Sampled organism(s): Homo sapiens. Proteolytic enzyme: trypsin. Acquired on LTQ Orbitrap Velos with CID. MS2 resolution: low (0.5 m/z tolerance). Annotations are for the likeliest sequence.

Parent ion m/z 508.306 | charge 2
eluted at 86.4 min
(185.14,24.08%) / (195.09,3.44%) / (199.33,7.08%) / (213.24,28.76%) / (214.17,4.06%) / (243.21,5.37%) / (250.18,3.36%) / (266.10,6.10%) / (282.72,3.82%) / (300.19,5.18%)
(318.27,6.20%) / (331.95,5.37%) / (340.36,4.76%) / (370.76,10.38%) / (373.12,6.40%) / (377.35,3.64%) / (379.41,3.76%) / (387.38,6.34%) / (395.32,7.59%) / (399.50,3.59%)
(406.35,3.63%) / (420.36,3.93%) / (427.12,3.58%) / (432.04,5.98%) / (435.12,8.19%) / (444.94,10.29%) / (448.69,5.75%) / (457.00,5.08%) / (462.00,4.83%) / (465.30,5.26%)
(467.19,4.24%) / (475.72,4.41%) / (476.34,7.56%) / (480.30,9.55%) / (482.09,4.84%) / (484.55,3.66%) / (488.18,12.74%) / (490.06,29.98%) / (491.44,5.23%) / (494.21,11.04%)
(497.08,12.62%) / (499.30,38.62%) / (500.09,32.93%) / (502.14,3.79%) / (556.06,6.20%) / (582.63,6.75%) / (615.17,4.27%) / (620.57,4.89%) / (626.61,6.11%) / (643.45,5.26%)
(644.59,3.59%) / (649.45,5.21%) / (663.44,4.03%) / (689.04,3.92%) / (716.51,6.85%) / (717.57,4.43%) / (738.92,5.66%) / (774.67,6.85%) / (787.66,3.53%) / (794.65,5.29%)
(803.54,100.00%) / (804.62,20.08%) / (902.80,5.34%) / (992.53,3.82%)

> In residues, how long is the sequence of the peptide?
9 amino acid residues.

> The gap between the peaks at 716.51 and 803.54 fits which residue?
A residue mass of 87.03, that of serine (S), matches the observed gap of 87.03.

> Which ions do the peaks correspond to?
y4 (488.18); y6 +VE (716.51); y7 +S (803.54); b2 +LV (213.24); b6 (643.45); y2-NH3 (243.21); a2 (185.14); prec-H2O(2+) (499.30); y7+i (804.62)

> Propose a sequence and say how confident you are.
LVSVEDLLK (prob. 99%)

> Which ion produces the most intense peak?
What appears at m/z 803.54 is y7, namely the last 7 residues (SVEDLLK), charge 1+.

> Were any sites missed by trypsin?
Missed sites: 0.

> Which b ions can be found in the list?
b2 and b6.

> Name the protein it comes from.
Mitochondrial fission 1 protein (FIS1, Q9Y3D6), residues 8 to 16.